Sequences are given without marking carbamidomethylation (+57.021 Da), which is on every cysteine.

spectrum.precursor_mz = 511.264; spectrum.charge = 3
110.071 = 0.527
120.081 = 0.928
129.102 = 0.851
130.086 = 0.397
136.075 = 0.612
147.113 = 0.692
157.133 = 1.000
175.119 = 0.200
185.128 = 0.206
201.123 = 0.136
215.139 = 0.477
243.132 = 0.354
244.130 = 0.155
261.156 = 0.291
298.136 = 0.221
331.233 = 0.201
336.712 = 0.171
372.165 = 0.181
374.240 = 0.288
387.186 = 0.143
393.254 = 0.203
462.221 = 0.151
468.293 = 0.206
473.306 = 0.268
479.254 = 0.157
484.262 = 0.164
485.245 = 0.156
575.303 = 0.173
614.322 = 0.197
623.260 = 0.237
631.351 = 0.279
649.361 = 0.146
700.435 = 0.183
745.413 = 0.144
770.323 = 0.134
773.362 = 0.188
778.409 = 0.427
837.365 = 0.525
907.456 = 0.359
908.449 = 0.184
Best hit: not identified

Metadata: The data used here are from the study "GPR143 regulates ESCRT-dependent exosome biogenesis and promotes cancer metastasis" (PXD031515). The specimen is from Homo sapiens. Run on Q Exactive.